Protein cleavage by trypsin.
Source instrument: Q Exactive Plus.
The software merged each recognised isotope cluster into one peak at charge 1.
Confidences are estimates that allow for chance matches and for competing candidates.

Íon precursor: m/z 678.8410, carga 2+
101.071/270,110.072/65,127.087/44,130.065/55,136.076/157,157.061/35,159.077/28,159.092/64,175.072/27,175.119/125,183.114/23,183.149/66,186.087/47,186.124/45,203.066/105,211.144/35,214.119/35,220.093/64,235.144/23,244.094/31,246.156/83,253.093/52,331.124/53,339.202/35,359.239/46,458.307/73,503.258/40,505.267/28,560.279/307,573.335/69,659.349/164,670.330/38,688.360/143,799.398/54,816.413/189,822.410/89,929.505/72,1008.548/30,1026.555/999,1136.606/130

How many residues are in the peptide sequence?
It has 12 residues.

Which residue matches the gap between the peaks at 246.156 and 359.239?
The gap amounts to 113.083; the matching residue is leucine or isoleucine (L/I) at residue mass 113.084.

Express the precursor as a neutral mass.
That works out to 1355.667 Da: (m/z − 1.00728) × 2.

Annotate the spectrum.
175.12 (y1), 246.16 (y2), 359.24 (y3), 458.31 (y4), 573.34 (y5), 688.36 (y6), 816.41 (y7), 929.51 (y8), 1026.56 (y9), 203.07 (b2), 331.12 (b3), 799.40 (y7-NH3), 1008.55 (y9-H2O), 505.27 (y9-NH3++), 1136.61 (y10-H2O), 175.07 (a2), 670.33 (precursor-NH3++), 183.15 (int(PL-CO)), 211.14 (int(PL)), 244.09 (int(DQ)), 339.20 (int(QPL)), 101.07 (imm(Q))

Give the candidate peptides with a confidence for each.
SDQPLQDDVLAR 0.99

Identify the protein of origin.
2-hydroxyacid dehydrogenase (DT376_05985, A0A072ZL39), residues 272 to 283; it is shared, with other genes numbering 3.

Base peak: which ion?
The peak at m/z 1026.555 comes from y9, that is, the last 9 residues (PLQDDVLAR), charge 1+.

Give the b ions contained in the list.
b2 and b3.

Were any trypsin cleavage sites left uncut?
None.